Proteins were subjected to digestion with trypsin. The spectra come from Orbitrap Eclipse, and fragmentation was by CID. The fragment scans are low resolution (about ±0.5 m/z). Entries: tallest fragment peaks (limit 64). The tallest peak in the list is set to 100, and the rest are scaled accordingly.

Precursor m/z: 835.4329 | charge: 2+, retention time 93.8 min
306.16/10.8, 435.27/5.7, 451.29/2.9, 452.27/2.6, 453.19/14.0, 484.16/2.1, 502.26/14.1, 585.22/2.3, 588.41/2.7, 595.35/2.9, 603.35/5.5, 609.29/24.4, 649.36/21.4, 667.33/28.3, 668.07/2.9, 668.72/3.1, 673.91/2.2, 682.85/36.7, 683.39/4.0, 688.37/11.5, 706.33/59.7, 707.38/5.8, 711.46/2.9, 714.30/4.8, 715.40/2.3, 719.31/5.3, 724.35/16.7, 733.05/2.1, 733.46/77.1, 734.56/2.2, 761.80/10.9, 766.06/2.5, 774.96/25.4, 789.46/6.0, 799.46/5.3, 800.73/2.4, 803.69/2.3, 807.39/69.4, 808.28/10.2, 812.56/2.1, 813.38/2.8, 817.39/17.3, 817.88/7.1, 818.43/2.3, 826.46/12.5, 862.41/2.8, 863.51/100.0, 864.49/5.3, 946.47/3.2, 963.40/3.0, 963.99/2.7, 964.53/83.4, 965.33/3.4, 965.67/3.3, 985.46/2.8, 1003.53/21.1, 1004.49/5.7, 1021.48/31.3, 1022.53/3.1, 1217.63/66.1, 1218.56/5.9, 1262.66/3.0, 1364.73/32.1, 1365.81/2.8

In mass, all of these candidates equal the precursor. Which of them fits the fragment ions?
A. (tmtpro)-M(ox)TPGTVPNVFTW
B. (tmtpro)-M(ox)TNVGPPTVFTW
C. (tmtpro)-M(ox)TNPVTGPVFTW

Answer: C, (tmtpro)-M(ox)TNPVTGPVFTW.

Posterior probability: 0.99
Assignments: {"y2": 306.16, "y3-H2O": 435.27, "b1": 452.27, "y3": 453.19, "y5 or b3-H2O": 649.36, "b3": 667.33, "y6-H2O": 688.37, "y6": 706.33, "y6 M+1": 707.38, "y7-H2O": 789.46, "y7": 807.39, "y7 M+1": 808.28, "parent-H2O²⁺": 826.46, "b5": 863.51, "b5 M+1": 864.49, "b6-H2O": 946.47, "b6": 964.53, "y9-H2O": 985.46, "y9": 1003.53, "b7": 1021.48, "b7 M+1": 1022.53, "b9": 1217.63, "b10": 1364.73, "b10 M+1": 1365.81}